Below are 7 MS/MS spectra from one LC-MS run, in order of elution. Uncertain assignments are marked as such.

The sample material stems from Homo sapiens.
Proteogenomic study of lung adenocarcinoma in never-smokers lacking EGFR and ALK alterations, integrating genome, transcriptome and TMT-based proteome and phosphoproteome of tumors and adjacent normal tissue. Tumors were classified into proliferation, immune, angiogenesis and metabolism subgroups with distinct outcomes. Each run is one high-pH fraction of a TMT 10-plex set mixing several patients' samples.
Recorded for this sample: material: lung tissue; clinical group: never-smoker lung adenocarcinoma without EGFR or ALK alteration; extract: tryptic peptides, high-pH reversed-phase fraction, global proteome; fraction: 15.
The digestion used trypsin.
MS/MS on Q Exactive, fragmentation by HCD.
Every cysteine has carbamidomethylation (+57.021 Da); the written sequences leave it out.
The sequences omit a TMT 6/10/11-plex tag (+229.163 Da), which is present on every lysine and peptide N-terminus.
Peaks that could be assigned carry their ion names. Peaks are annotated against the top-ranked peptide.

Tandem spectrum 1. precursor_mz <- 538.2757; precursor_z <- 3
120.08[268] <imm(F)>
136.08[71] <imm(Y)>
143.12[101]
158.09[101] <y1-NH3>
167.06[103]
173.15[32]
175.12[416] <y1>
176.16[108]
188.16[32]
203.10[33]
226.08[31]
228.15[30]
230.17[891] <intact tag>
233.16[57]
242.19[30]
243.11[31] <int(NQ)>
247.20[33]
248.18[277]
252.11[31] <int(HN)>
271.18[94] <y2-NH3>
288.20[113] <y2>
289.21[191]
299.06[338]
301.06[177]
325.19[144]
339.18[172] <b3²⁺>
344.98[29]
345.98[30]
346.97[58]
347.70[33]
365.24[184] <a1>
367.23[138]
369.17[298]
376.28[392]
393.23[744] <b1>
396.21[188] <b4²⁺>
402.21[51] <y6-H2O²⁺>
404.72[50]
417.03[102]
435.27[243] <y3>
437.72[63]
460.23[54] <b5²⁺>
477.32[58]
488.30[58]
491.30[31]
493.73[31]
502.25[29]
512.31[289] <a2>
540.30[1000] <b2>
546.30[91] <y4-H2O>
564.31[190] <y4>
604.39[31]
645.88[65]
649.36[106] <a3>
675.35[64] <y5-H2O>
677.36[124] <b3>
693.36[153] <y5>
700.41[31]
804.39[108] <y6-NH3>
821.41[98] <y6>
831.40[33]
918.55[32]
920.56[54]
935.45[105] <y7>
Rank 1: YFHNQEEFLR with an M+1 precursor
Confidence: very high, 99%

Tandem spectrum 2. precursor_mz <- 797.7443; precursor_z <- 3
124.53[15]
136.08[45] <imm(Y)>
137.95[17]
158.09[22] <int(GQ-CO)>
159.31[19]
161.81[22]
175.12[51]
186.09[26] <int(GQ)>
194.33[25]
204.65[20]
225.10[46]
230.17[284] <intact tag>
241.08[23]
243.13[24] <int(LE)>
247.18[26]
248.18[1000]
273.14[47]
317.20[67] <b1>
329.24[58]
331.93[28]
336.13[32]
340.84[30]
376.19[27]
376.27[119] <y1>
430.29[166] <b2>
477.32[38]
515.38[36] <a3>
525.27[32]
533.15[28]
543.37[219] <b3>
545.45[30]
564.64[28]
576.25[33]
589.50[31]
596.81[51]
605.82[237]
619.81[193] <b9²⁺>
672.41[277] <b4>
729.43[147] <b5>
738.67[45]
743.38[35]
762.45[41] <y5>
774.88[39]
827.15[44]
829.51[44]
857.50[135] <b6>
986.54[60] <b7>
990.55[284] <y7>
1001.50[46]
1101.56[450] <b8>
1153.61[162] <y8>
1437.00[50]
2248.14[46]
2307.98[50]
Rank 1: SLLEGQEDHYNNLS(+27.99)ASK
Confidence: low, 45%
Also possible: SLLEGQEDHYNNLSAS(+27.99)K [low, 40%]

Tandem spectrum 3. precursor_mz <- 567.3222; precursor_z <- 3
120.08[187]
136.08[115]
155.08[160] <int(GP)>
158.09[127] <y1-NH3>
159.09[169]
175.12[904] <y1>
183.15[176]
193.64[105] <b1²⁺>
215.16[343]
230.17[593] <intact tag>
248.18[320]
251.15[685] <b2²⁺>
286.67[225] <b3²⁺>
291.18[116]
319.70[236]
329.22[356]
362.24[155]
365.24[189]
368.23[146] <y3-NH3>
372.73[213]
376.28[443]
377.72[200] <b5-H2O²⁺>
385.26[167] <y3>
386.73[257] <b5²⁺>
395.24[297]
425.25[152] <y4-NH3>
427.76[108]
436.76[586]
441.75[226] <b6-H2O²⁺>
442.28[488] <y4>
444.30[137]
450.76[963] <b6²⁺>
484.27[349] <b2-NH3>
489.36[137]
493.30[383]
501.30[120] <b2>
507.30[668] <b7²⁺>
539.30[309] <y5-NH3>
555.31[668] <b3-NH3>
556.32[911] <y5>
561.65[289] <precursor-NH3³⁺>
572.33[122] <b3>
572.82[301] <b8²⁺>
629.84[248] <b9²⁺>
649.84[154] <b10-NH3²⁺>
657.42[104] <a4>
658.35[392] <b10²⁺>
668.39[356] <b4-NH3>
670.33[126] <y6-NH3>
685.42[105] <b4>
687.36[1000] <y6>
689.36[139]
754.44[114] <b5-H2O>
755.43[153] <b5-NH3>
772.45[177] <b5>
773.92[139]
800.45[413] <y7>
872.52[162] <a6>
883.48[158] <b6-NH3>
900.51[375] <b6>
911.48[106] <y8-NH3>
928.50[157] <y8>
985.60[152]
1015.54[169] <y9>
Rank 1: RDALSQLMNGPIR
Confidence: very high, 99%

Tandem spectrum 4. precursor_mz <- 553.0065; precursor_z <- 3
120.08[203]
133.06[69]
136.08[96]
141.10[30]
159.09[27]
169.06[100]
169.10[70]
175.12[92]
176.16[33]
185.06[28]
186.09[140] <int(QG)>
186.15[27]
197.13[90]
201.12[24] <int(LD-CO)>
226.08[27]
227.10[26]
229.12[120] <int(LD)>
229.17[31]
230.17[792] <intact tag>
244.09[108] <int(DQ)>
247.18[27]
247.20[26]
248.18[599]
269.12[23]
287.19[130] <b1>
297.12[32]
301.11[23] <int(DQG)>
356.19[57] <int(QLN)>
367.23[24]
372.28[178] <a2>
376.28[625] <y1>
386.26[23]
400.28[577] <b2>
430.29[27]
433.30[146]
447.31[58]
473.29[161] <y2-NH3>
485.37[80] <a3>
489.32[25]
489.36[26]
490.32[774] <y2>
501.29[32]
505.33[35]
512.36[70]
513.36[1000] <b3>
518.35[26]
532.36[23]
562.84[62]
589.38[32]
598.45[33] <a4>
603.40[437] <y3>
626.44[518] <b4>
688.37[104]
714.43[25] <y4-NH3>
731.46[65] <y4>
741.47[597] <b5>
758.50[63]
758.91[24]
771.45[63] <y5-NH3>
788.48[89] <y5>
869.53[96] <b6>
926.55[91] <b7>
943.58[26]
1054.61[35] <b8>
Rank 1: GILLDQGQLNK
Confidence: very high, 99%

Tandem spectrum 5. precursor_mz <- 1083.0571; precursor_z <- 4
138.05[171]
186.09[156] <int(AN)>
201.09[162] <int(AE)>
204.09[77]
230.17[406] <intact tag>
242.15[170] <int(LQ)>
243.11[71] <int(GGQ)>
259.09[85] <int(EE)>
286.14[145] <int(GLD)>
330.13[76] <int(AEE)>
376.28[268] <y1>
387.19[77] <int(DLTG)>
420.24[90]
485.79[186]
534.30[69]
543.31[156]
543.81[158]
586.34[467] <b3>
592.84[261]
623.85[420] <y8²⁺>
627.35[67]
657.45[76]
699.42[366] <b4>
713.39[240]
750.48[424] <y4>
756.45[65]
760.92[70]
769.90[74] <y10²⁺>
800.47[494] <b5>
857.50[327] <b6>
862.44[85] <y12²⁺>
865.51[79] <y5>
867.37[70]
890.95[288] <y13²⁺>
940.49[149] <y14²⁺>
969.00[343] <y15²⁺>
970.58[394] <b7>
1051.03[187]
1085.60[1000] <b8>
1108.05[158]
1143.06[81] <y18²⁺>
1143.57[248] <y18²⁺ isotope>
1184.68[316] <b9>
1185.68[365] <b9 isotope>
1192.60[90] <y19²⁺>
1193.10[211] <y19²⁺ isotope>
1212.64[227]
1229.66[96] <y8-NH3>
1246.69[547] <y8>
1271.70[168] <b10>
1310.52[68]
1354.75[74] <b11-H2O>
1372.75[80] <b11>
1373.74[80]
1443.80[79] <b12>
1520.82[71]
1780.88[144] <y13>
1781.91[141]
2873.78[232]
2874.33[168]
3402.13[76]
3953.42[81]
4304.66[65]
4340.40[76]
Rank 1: IQDLTGLDVSTAEELQVANYGVGGQYEPHFDFARK with an M+3 precursor
Confidence: low, 55%
Also possible: IQDLTGLDVSTAEELQVAN(+0.98)YGVGGQYEPHFDFARK with an M+2 precursor [low, 40%]; IQDLTGLDVSTAEELQ(+0.98)VANYGVGGQYEPHFDFARK with an M+2 precursor [very low, 5%]

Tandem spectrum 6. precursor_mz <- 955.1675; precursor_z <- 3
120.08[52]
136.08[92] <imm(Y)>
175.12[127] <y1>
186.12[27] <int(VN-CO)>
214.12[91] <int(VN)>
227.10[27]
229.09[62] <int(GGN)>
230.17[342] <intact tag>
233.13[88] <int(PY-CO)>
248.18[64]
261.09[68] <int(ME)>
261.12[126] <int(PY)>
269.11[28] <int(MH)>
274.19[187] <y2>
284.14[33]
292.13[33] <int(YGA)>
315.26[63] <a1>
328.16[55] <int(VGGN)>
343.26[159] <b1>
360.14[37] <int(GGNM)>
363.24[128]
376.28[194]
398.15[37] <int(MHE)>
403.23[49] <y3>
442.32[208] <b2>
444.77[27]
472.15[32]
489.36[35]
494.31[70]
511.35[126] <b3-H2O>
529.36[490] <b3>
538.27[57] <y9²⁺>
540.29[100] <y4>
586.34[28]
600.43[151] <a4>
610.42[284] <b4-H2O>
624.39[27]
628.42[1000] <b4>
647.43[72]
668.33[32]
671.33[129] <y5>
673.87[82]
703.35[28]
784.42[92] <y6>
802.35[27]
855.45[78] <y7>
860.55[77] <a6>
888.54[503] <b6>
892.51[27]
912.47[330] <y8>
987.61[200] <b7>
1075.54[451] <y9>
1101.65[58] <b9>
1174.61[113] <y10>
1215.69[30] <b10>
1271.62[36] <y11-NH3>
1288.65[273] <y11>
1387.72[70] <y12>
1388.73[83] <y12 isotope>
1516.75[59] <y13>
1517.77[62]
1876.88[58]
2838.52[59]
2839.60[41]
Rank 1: LVSVPYVGGNMEVNVYGAIMHEVR with an M+1 precursor
Confidence: very high, 99%

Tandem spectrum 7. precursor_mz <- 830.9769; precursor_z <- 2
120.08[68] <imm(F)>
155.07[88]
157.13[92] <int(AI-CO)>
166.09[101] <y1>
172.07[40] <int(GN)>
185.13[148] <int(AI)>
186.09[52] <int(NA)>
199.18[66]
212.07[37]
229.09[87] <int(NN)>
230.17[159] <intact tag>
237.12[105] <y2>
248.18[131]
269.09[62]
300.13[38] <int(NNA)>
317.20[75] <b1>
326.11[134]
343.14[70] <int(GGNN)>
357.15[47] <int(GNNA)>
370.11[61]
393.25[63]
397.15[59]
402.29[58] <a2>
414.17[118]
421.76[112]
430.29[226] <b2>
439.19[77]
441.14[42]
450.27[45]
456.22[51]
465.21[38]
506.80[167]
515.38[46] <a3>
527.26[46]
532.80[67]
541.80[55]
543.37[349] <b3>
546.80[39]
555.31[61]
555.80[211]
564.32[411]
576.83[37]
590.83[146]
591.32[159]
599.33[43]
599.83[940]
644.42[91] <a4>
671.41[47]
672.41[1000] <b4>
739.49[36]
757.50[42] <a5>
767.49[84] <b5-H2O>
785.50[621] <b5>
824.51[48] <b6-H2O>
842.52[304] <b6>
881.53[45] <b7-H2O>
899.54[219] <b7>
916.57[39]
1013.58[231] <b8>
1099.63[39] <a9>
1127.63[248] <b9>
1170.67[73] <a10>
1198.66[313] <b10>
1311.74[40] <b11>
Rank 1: SLLELGGNNAIIAF
Confidence: very high, 99%